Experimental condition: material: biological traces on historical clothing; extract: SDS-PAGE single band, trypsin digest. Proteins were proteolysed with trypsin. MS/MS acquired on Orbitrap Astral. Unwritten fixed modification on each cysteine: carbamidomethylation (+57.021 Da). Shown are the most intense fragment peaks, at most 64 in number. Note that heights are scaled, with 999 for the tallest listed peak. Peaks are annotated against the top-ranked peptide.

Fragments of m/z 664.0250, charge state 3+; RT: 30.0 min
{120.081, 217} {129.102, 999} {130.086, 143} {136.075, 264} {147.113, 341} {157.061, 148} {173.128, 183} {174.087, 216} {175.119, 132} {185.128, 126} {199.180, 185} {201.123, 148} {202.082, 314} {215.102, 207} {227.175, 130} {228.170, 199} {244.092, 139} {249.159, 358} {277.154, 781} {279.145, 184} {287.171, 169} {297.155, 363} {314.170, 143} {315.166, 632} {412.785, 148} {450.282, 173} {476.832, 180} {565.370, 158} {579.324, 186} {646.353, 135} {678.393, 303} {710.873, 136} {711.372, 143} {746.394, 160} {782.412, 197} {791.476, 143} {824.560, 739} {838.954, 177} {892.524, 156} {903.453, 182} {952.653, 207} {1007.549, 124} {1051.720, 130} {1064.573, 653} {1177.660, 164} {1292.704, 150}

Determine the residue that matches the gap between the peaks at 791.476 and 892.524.
Spacing 101.048 -> threonine (T), residue mass 101.048.

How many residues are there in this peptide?
The peptide has 18 residues.

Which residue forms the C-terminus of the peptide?
Lysine (K)

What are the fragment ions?
147.113 (y1) | 450.282 (y3) | 579.324 (y4) | 678.393 (y5) | 791.476 (y6) | 892.524 (y7) | 1007.549 (y8) | 1064.573 (y9) | 1177.660 (y10) | 646.353 (y11^2) | 710.873 (y12^2) | 746.394 (y13^2) | 202.082 (b2) | 315.166 (b3) | 129.102 (y1-18) | 130.086 (y1-17) | 297.155 (b3-18) | 174.087 (a2) | 287.171 (a3) | 173.128 (internal SL-28) | 185.128 (internal LA) | 199.180 (internal LL-28) | 201.123 (internal SL) | 227.175 (internal LL) | 244.092 (internal EN) | 120.081 (imm F) | 711.372 (y12^2+i)

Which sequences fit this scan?
* NSLLAAENIGDTIVEFRK, 0.99